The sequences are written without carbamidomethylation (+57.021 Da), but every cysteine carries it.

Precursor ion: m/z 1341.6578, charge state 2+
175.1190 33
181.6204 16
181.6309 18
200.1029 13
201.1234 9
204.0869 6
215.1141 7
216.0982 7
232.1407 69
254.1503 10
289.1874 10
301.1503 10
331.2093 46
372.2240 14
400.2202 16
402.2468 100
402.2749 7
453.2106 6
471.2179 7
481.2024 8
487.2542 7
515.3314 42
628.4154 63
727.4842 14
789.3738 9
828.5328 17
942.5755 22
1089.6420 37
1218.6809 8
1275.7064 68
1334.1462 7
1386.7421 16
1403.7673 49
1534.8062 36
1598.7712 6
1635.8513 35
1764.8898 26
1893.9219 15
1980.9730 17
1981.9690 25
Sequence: VTAQSTNSEETMQGEFNTVLLAVGR, probability 99%
Monoisotopic mass: 2681.2967 Da
Precursor mass error: +1.6 ppm
Backbone bonds with an ion: 21 of 24
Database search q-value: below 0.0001
Precursor neutral mass: 2681.301 Da
Order taken from the database: V1-T2, A3-Q4, T6-N7
Peak assignments: 175.1190 y1 | 200.1029 internal AQ | 201.1234 b2 | 215.1141 y2-NH3 | 216.0982 internal QS | 232.1407 y2 | 254.1503 b3-H2O | 301.1503 internal TAQ | 331.2093 y3 | 372.2240 a4 | 400.2202 b4 | 402.2468 y4 | 487.2542 b5 | 515.3314 y5 | 628.4154 y6 | 727.4842 y7 | 789.3738 b8 | 828.5328 y8 | 942.5755 y9 | 1089.6420 y10 | 1218.6809 y11 | 1275.7064 y12 | 1386.7421 y13-NH3 | 1403.7673 y13 | 1534.8062 y14 | 1635.8513 y15 | 1764.8898 y16 | 1980.9730 y18 | 1981.9690 y18 isotope

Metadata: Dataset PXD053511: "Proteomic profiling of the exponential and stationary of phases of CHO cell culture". This sample is of Cricetulus griseus origin. Digested with trypsin. The mass spectrometer used was Orbitrap Eclipse, with HCD as the fragmentation method.